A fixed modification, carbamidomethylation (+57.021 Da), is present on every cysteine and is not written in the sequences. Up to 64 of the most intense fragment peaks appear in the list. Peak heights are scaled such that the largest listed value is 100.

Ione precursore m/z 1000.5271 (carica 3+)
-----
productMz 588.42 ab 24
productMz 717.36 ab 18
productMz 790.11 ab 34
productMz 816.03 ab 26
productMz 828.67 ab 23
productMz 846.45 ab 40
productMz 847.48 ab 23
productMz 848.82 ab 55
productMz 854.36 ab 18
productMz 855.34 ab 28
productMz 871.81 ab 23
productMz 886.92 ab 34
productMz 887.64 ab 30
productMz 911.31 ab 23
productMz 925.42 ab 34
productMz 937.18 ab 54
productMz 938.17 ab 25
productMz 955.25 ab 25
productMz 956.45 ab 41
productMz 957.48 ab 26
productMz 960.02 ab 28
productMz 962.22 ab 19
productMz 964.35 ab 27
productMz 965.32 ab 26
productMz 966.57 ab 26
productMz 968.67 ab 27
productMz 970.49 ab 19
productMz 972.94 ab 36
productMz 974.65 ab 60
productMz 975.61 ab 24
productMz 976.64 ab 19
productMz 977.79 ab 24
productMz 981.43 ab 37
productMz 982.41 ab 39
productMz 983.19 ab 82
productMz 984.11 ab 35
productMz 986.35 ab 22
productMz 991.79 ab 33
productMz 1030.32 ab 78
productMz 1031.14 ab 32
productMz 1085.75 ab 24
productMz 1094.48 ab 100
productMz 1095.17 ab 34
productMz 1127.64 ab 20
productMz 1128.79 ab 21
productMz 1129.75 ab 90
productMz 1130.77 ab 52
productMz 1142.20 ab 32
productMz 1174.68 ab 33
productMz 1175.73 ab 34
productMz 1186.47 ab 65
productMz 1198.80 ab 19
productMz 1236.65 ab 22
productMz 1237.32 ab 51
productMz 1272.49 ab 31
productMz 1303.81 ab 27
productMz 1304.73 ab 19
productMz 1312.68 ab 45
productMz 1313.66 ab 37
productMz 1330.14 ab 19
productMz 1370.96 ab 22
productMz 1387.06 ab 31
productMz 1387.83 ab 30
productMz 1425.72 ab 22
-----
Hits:
1. LLDDATLAKADLEAQQESLKEEQLSLK (confidence 99%)
Modifications: none | Elemental formula: C129H219N33O48 | Theoretical neutral mass: 2998.5710 Da | Precursor error: -3.8 ppm | Cleavages seen: 17 of 26 | Measured neutral mass: 2998.559 Da
Fragment ions: 1094.48 (y19++), 1129.75 (y20++), 1030.32 (y18++), 1186.47 (y21++), 974.65 (y8), 848.82 (b16++ or y23+++), 937.18 (y16++), 846.45 (y7), 886.92 (y24+++), 925.42 (y25+++), 1174.68 (y10), 1142.20 (b21++), 1272.49 (y23++), 1387.06 (y25++), 1303.81 (y11), 816.03 (y14++), 975.61 (y8 isotope), 588.42 (y5), 847.48 (y7 isotope), 1370.96 (b25++), 1236.65 (y22++), 1127.64 (b11), 1304.73 (y11 isotope), 1330.14 (y24++), 717.36 (y6)

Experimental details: organism=Homo sapiens. Experimental condition: strain: HEK293T; material: nuclear extract; extract: Strep-Tactin pull-down. The protease here was trypsin. Fragmentation by CID; spectra measured on Orbitrap Fusion Lumos. Fragment masses are of low resolution, good to about 0.5 m/z.